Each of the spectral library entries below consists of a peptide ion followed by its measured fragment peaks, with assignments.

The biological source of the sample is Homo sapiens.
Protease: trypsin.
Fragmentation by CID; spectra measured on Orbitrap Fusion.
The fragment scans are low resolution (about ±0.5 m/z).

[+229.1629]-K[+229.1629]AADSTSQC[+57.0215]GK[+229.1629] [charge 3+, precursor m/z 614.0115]
[422.89,100%] b4(2+)
[842.68,34%]
[841.75,30%]
[996.55,27%] y7
[593.37,26%] y3
[843.63,21%]
[602.27,20%]
[608.31,20%] parent-18(3+)
[433.36,18%] y2
[560.52,17%] b7(2+)
[517.03,15%] b6(2+)
[833.41,14%]
[997.59,13%] y7 isotope
[808.51,11%] y5
[594.25,11%] y3 isotope
[704.59,9%] b9(2+)
[466.36,9%] b5(2+)
[598.94,9%]
[423.91,8%]
[502.87,8%]
[569.05,8%]
[690.61,8%]
[605.45,7%]
[578.72,7%]
[551.37,7%] b7-18(2+)
[596.27,7%]
[624.72,6%] b8(2+)
[721.41,6%] y4
[844.53,6%]
[546.51,5%]
[583.98,5%]
[434.34,5%] y2 isotope
[806.18,5%]
[508.06,5%]
[374.16,5%]
[577.44,4%]
[809.47,4%] y5 isotope
[352.28,4%]
[834.70,4%]
[658.69,4%] b2
Est. probability: 99%

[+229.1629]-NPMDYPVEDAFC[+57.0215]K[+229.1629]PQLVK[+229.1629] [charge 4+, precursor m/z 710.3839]
[645.83,100%] b9(2+)
[813.58,81%] y5
[666.04,80%] y7(2+)
[681.45,72%] b10(2+)
[739.58,62%] y8(2+)
[755.04,54%] b11(2+)
[1013.63,49%] b13(2+)
[789.03,42%]
[850.43,42%] b5
[407.44,30%] y5(2+)
[585.83,29%]
[646.78,28%]
[814.48,28%] y5 isotope
[663.86,26%]
[588.44,25%] y3
[675.98,22%]
[376.30,20%] y1
[666.96,20%]
[1014.35,20%]
[475.29,20%] y2
[682.33,19%]
[698.71,18%]
[897.20,18%] y11(2+)
[815.81,18%]
[691.18,17%]
[740.61,17%]
[832.50,16%]
[1015.10,16%]
[427.32,16%]
[755.82,14%]
[783.62,14%]
[689.34,14%]
[586.62,13%]
[658.12,13%]
[683.08,13%]
[687.28,13%] b4
[778.90,12%]
[574.25,11%]
[816.60,11%]
[744.93,11%]
Est. probability: 99%